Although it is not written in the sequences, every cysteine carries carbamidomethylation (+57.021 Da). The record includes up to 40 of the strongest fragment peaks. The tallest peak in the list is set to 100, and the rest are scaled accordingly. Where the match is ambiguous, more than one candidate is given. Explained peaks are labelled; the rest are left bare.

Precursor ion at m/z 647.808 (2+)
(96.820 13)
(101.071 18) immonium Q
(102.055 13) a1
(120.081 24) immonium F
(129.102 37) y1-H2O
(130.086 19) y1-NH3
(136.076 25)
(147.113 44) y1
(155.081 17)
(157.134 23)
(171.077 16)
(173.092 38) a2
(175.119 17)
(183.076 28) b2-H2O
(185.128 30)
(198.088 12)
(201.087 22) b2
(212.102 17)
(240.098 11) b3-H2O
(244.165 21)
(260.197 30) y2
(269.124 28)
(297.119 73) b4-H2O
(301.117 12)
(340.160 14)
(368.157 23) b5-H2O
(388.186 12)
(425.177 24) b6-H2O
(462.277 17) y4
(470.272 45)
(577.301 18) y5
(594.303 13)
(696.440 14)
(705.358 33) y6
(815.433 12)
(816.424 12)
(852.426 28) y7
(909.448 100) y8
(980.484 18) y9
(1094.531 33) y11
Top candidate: EAGGAGFQDAMLK (almost certain)
Formula: C55H87N15O19S
Explained intensity: 65%
Backbone bonds with an ion: 9 of 12
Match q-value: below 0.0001
Residues whose order the peaks leave open: E1-A2, A10-M11

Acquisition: Recorded for this sample: organism: Synechococcus; treatment: uninfected. Digest: trypsin. Fragmentation: HCD; instrument: Q Exactive.